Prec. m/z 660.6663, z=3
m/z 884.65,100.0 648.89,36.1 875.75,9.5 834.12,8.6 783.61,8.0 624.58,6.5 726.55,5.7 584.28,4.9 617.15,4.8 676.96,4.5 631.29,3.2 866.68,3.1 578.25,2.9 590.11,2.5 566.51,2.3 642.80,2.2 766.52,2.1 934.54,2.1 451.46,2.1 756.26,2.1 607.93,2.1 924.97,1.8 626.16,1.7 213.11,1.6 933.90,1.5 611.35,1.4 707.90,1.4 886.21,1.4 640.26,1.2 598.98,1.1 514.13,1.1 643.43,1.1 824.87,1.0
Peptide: IVTTNVTSHTC(cam)TVDIYR (high, 99%)
Mods: carbamidomethylation on C11 | Elemental formula: C84H138N24O29S | Calculated mass: 1978.9782 Da | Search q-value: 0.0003 | Protein: Acetyl-CoA carboxylase 2 (ACC2, B9FK36) | Position in protein: 1522-1538 | Species: Oryza sativa
Peak identities: 884.65 (y15²⁺); 875.75 (y15-H2O²⁺); 834.12 (y14²⁺); 783.61 (y13²⁺); 726.55 (y12²⁺); 676.96 (y11²⁺); 566.51 (y4); 766.52 (y6); 451.46 (y3); 607.93 (b11²⁺)

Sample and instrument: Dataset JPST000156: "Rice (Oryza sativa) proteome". The sample derives from Oryza sativa. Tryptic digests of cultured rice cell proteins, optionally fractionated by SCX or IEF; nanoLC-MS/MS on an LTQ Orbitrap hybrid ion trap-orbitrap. Sample details: material: undifferentiated cultured cells; extract: tryptic digest. enzyme=trypsin. Spectra from LTQ Orbitrap. Fragment tolerance: 0.5 m/z.